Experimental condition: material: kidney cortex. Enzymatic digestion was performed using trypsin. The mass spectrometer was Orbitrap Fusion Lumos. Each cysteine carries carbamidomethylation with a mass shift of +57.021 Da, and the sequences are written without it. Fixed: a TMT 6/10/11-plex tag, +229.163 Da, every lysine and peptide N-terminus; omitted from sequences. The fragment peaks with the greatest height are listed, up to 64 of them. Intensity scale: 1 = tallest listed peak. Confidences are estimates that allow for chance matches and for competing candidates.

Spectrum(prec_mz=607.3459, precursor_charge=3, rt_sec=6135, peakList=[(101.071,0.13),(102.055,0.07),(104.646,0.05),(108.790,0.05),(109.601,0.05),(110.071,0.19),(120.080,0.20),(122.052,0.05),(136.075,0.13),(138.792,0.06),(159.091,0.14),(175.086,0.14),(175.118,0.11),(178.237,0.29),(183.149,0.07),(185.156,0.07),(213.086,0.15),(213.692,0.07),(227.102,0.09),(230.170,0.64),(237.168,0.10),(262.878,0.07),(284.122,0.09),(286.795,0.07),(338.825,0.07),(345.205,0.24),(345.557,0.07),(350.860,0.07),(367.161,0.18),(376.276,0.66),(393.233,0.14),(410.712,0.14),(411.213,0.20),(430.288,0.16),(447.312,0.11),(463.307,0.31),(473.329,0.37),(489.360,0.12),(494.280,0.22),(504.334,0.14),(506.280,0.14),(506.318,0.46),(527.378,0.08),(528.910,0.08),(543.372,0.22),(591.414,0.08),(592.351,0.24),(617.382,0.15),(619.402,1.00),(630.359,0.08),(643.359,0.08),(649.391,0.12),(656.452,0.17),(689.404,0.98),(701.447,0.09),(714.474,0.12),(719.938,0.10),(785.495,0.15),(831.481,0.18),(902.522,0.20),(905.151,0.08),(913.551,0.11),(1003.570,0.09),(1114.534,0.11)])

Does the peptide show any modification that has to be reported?
Yes, the peptide has deamidation on N5.

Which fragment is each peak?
{"101.071": "imm. Q", "102.055": "imm. E", "136.075": "imm. Y", "213.086": "int(PN(+0.98))", "227.102": "int(PE)", "230.170": "whole tag", "284.122": "int(PN(+0.98)A)", "345.205": "y_4++", "376.276": "y_1", "393.233": "b_1", "463.307": "y_2", "506.318": "b_2", "592.351": "y_3", "619.402": "b_3", "689.404": "y_4", "831.481": "b_5", "902.522": "b_6", "1003.570": "b_7"}

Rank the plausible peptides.
YLIPN(+0.98)ATQPESK
Match confidence: 0.98

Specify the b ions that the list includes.
b1, b2, b3, b5, b6 and b7.

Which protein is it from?
14-3-3 domain-containing protein (YWHAB, A0ABI7YDN1), residues 136 to 147.